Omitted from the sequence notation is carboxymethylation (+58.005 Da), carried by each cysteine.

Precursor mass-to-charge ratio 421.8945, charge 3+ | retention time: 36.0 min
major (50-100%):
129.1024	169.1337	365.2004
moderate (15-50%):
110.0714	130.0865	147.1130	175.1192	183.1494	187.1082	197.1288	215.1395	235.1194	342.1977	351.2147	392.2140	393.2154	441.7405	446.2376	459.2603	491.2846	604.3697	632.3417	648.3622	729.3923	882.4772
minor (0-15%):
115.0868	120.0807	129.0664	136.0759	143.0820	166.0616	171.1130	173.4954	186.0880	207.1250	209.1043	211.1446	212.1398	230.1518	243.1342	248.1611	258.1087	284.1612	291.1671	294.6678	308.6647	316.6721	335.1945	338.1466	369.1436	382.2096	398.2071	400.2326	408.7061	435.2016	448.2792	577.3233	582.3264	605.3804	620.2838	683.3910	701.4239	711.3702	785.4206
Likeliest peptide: PVANPHAEISTK
Confidence in the match: firm, 99%
Elemental formula: C55H90N16O18; Explained intensity: 47%; Bond coverage: 9 of 11; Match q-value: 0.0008; Source protein: Cell growth-regulating nucleolar protein (LYAR, Q9NX58); Residues: 157-168; Observed mass: 1262.662 Da
Peak assignments:
110.0714 imm H
129.1024 y1-18
130.0865 y1-17
147.1130 y1
169.1337 a2
197.1288 b2
230.1518 y2-18
248.1611 y2
308.6647 b6^2
335.1945 y3
338.1466 int HAE
382.2096 b4
393.2154 y7^2
408.7061 b8^2
435.2016 int PHAE
441.7405 y8^2
448.2792 y4
577.3233 y5
632.3417 parent^2
648.3622 y6
785.4206 y7
882.4772 y8

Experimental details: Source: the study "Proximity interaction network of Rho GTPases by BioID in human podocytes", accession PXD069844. Material from Homo sapiens was analysed. The sample: material: immortalized podocytes, streptavidin pulldown; treatment: BioID bait Cdc42; genotype: wild type. enzyme=trypsin. Spectra were acquired on Orbitrap Fusion.